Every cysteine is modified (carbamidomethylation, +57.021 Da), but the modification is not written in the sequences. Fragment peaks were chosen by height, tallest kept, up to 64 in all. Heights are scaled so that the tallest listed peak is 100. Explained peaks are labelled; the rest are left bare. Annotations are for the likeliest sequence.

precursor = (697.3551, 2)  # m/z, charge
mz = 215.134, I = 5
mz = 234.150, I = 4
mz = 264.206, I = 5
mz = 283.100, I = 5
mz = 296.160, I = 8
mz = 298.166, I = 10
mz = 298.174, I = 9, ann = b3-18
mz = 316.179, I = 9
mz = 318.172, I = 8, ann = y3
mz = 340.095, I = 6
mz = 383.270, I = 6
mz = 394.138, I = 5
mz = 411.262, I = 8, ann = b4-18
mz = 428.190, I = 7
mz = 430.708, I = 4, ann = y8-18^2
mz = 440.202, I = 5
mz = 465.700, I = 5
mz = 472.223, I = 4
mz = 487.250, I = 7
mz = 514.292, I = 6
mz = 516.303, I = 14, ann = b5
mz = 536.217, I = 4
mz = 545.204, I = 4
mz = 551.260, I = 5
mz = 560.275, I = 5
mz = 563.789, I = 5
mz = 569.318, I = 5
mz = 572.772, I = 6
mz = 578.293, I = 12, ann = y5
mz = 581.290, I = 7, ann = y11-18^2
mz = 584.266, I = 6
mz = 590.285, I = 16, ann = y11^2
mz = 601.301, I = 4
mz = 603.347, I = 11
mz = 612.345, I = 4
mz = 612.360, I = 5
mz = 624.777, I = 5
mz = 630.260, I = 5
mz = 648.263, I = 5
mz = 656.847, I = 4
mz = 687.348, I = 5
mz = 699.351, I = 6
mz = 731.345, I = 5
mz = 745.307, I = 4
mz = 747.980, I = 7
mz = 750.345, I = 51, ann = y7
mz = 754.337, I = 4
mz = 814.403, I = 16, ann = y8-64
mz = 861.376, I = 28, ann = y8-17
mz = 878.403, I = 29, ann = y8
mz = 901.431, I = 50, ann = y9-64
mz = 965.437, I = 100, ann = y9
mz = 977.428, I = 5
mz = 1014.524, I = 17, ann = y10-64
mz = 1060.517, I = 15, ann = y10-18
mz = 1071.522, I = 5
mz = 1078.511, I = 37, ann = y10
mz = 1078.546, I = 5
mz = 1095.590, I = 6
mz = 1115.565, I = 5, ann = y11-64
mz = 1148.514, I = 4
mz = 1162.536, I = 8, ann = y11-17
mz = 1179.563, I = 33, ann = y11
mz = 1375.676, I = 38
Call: TLTLSQGDM[Oxidation]LNGK
Estimated probability: 0.99
Formula: C57H100N16O22S
Calculated mass: 1392.6919 Da
Mass error: +2.7 ppm
Bond coverage: 7 of 12
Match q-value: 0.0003
Observed mass: 1392.696 Da
Stretches of unproven order: T1-L2, G7-D8, M9-L10, N11-K13

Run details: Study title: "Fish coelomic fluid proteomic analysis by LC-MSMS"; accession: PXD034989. Protein cleavage by trypsin. The mass spectrometer was timsTOF Pro.